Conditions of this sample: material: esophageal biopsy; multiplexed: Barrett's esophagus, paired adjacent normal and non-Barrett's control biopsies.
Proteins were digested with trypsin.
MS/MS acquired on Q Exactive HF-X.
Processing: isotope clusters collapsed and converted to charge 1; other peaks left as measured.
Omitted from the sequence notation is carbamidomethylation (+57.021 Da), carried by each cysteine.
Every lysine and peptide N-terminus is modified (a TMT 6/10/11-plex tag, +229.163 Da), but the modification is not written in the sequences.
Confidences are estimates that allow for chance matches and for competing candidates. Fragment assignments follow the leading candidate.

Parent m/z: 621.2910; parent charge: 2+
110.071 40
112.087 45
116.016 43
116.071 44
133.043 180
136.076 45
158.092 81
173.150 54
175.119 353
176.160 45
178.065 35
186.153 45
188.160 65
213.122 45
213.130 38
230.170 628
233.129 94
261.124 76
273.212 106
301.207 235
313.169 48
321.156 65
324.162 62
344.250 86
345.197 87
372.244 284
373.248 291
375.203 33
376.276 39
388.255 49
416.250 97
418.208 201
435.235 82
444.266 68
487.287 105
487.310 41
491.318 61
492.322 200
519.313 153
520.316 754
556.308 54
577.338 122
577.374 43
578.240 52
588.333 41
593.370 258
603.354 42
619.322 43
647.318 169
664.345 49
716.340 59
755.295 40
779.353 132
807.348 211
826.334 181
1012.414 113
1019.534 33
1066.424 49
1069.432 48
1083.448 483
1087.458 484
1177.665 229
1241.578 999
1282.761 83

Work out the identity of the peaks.
| m/z | ion |
|---|---|
| 175.119 | y1+ +R |
| 435.235 | y3+ +PY |
| 755.295 | y5+ +CC |
| 826.334 | y6+ +A |
| 416.250 | b1+ +W |
| 487.287 | b2+ +A |
| 647.318 | b3+ +C |
| 807.348 | b4+ +C |
| 158.092 | y1-NH3+ |
| 321.156 | y2-NH3+ |
| 418.208 | y3-NH3+ |
| 578.240 | y4-NH3+ |
| 388.255 | a1+ |
| 619.322 | a3+ |
| 779.353 | a4+ |
| 1241.578 | precursor+ |
| 112.087 | imm R-NH3 |
| 133.043 | imm C(cam) |
| 136.076 | imm Y |
| 230.170 | whole tag |

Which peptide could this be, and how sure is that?
WACCPYR
Conf.: firm
Other candidates: n/a

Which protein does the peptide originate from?
Progranulin (GRN, P28799), residues 541 to 547.